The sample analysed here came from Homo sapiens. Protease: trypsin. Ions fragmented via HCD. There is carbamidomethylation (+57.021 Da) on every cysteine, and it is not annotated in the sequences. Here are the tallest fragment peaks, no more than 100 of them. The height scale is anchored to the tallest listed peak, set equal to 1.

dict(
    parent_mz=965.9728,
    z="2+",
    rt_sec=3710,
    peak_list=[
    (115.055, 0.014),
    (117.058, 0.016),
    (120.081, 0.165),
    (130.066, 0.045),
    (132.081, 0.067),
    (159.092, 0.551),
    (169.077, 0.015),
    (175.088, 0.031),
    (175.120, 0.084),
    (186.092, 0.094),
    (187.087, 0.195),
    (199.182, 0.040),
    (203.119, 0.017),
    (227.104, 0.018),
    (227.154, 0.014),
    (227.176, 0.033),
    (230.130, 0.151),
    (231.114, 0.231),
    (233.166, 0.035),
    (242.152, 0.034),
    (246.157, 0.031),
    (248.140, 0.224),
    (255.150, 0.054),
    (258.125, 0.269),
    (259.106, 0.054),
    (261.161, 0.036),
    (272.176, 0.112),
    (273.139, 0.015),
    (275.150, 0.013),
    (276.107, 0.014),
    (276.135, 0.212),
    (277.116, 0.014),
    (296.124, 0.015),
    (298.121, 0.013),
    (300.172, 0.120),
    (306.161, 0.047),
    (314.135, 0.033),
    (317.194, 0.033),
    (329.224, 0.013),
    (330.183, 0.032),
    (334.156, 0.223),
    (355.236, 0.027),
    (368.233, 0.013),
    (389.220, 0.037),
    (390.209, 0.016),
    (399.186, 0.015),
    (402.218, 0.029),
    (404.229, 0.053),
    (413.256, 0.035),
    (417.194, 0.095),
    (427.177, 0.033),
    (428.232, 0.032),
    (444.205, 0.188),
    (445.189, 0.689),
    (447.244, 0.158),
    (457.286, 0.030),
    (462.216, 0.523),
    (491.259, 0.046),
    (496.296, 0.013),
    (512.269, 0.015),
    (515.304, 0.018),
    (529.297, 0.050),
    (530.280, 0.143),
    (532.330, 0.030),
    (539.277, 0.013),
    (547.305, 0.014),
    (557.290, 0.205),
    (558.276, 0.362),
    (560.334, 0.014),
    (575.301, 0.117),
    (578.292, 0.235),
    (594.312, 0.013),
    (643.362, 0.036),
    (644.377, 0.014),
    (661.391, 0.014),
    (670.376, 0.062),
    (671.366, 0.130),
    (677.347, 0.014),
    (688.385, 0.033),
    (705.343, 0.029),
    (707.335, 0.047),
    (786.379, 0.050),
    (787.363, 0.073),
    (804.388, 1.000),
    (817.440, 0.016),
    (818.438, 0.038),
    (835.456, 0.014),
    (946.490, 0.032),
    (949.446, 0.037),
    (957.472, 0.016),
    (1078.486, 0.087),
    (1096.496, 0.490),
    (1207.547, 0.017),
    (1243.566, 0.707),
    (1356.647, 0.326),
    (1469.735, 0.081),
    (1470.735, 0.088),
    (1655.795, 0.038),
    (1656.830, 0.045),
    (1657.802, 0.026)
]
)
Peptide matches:
1. QFWLLFEYPESSSAAR [99%]
PTMs: none
Formula: C91H127N21O26
Monoisotopic mass: 1929.9261 Da
Share of listed intensity explained: 78%
Protein match: Potassium voltage-gated channel subfamily A member 10 (KCNA10, Q16322)
Residues: 201-216
Taxon: Homo sapiens
Residues whose order the peaks leave open: Q1-F2, E7-Y8
Labelled peaks: 175.120 = y1, 246.157 = y2, 317.194 = y3, 404.229 = y4, 491.259 = y5, 578.292 = y6, 707.335 = y7, 804.388 = y8, 1096.496 = y10, 1243.566 = y11, 1356.647 = y12, 1469.735 = y13, 276.135 = b2, 462.216 = b3, 575.301 = b4, 688.385 = b5, 835.456 = b6, 300.172 = y3-NH3, 786.379 = y8-H2O, 787.363 = y8-NH3, 949.446 = y9-H2O, 1078.486 = y10-H2O, 258.125 = b2-H2O, 259.106 = b2-NH3, 444.205 = b3-H2O, 445.189 = b3-NH3, 557.290 = b4-H2O, 558.276 = b4-NH3, 670.376 = b5-H2O, 817.440 = b6-H2O, 946.490 = b7-H2O, 248.140 = a2, 547.305 = a4, 199.182 = int LL-CO, 227.104 = int PE, 227.176 = int LL, 233.166 = int LF-CO, 261.161 = int LF, 296.124 = int PES-H2O, 306.161 = int FW-CO, 314.135 = int PES, 334.156 = int FW, 413.256 = int WLL, 447.244 = int FWL, 120.081 = immonium F, 159.092 = immonium W, 1470.735 = y13 M+1